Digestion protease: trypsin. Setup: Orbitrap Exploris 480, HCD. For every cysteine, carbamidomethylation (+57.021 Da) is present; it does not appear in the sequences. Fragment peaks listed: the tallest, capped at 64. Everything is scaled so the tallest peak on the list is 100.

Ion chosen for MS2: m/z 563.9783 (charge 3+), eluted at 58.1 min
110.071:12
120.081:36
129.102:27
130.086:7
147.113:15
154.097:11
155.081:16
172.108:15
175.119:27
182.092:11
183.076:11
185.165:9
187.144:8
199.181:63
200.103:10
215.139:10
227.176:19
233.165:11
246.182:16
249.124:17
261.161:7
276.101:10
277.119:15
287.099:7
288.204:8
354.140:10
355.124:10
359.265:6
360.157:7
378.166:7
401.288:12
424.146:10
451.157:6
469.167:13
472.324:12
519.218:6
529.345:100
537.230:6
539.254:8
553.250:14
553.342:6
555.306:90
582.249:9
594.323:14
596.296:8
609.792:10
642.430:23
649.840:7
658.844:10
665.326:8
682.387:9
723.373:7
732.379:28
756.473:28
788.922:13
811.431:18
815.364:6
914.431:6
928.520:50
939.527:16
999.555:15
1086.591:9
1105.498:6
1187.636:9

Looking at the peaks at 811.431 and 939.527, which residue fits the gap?
The two peaks differ by 128.096; this matches lysine (K), residue mass 128.095.

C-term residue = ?
The residue is lysine (K).

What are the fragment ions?
147.113 -> y1 | 246.182 -> y2 | 359.265 -> y3 | 553.342 -> y5 | 682.387 -> y6 | 811.431 -> y7 | 939.527 -> y8 | 1086.591 -> y9 | 1187.636 -> y10 | 594.323 -> y10^2 | 658.844 -> y11^2 | 732.379 -> y12^2 | 788.922 -> y13^2 | 227.176 -> b2 | 129.102 -> y1-H2O | 130.086 -> y1-NH3 | 649.840 -> y11-H2O^2 | 723.373 -> y12-H2O^2 | 199.181 -> a2 | 360.157 -> FET-H2O internal | 378.166 -> FET internal | 110.071 -> imm(H) | 120.081 -> imm(F)

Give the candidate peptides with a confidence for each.
LLFETFKEEGHLVK (very high)

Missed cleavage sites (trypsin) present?
The sequence shows 1: after K7.

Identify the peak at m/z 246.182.
It is y2 at m/z 246.182: the last 2 residues (VK), charge 1+.